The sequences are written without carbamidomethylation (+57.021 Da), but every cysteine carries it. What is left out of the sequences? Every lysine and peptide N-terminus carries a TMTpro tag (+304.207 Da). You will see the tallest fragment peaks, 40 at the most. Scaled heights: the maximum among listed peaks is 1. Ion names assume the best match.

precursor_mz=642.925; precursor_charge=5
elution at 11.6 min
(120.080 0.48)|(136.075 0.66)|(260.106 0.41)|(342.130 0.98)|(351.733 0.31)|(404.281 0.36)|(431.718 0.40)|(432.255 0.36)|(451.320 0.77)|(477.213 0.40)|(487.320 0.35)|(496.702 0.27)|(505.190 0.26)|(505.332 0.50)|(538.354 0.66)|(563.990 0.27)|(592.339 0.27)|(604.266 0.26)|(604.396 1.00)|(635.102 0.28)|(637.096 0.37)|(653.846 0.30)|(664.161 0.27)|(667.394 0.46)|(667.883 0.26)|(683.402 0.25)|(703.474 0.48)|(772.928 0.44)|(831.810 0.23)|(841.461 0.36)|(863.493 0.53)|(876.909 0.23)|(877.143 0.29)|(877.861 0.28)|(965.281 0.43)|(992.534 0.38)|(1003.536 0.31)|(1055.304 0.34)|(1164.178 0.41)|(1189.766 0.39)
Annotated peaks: [(136.08, "imm(Y)"), (342.13, "internal PED"), (404.28, "b1"), (451.32, "y1"), (487.32, "b2-H2O"), (505.19, "internal PEDY"), (505.33, "b2"), (538.35, "y2"), (604.40, "b3"), (667.39, "y3"), (703.47, "b4"), (841.46, "y5"), (863.49, "b5"), (992.53, "b6")]
Top hit: VTVVCEPEDYVVVSTEMQSSESK
Probability correct: 90%
Also possible: none in contention
Monoisotopic mass: 3209.5969 Da
Backbone bonds with an ion: 10 of 22
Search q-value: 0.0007
Source protein: Bifunctional purine biosynthesis protein ATIC (ATIC, P31939)
Protein positions: 142-164
Organism: Homo sapiens
Precursor neutral mass: 3209.589 Da

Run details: The origin of the sample is Homo sapiens. Conditions of this sample: run type: fraction series; material: spinal cord tissue; extract: high-pH reversed-phase peptide fraction; fraction: 60. Digestion enzyme: trypsin. Which instrument and fragmentation? Orbitrap Astral and HCD.